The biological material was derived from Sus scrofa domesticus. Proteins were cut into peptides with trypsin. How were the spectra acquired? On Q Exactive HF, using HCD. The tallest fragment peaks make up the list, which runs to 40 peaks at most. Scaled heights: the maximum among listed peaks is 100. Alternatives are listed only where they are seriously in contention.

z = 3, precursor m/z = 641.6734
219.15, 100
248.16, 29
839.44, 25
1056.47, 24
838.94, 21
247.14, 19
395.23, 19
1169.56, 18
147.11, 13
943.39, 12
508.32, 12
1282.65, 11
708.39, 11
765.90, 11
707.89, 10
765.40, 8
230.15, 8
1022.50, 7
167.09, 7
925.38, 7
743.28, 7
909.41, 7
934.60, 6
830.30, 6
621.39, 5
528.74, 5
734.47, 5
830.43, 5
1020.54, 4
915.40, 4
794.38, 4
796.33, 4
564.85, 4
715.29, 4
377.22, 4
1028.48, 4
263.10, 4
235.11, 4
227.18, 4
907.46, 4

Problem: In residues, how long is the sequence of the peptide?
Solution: Its length is 16 residues.

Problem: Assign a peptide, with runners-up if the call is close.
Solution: FVFDGNDH(cam)SLIILFTK
Confidence: good, 90%
Other possibilities: nothing close

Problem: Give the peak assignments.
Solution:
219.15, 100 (a2)
248.16, 29 (y2)
839.44, 25 (y14++ isotope)
1056.47, 24 (?)
838.94, 21 (y14++)
247.14, 19 (b2)
395.23, 19 (y3)
1169.56, 18 (?)
147.11, 13 (y1)
943.39, 12 (?)
508.32, 12 (y4)
1282.65, 11 (?)
708.39, 11 (y12++ isotope)
765.90, 11 (y13++ isotope)
707.89, 10 (y12++)
765.40, 8 (y13++)
230.15, 8 (y2-H2O)
1022.50, 7 (?)
167.09, 7 (?)
925.38, 7 (?)
743.28, 7 (?)
909.41, 7 (?)
934.60, 6 (y8)
830.30, 6 (?)
621.39, 5 (y5)
528.74, 5 (?)
734.47, 5 (y6)
830.43, 5 (y14-NH3++)
1020.54, 4 (?)
915.40, 4 (?)
794.38, 4 (?)
796.33, 4 (?)
564.85, 4 (y9++)
715.29, 4 (?)
377.22, 4 (y3-H2O)
1028.48, 4 (?)
263.10, 4 (int FD)
235.11, 4 (int FD-CO)
227.18, 4 (int LI)
907.46, 4 (?)

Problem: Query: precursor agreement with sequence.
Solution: Using the theoretical m/z of 641.6719, one obtains an error of +2.4 ppm.

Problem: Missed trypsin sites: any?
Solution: There are none.